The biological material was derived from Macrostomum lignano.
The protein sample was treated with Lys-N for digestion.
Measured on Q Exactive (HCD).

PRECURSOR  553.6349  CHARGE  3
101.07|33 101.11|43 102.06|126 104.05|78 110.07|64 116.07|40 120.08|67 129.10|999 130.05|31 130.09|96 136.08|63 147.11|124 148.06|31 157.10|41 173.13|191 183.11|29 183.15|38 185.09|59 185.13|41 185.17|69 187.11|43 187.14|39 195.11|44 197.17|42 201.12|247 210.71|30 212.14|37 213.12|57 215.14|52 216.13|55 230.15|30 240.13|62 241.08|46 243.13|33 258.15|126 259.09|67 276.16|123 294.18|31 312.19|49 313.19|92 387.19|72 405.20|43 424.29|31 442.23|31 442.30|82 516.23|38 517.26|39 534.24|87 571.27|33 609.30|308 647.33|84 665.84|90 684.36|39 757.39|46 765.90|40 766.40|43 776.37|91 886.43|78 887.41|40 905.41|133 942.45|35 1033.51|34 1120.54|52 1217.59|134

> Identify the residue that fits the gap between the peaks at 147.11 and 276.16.
Between the peaks lies a gap of 129.05, matching glutamate (E), for which the residue mass is 129.04.

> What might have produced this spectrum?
{"KTVLPSKEEIEEEK": "99%"}

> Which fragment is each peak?
101.11: a1
102.06: imm. E
129.10: y1-H2O
130.09: y1-NH3
147.11: y1
157.10: PS-CO internal
173.13: TV-CO internal
183.11: TV-H2O internal
185.09: PS internal
201.12: TV internal
212.14: b2-H2O
213.12: b2-NH3
215.14: EI-CO internal
216.13: SK internal
230.15: b2
241.08: EE-H2O internal
243.13: EI internal
258.15: y2-H2O
259.09: EE internal
276.16: y2
312.19: b3-NH3
313.19: PSK internal
387.19: y3-H2O
405.20: y3
424.29: b4-H2O
442.23: PSKE internal
442.30: b4
516.23: y4-H2O
517.26: y8 2+
534.24: y4
571.27: PSKEE internal
609.30: y10 2+
647.33: y5
665.84: y11 2+
684.36: PSKEEI internal
757.39: y13-NH3 2+
765.90: y13 2+
766.40: y13 2+ iso1
776.37: y6
887.41: y7-H2O
905.41: y7
1033.51: y8
1120.54: y9
1217.59: y10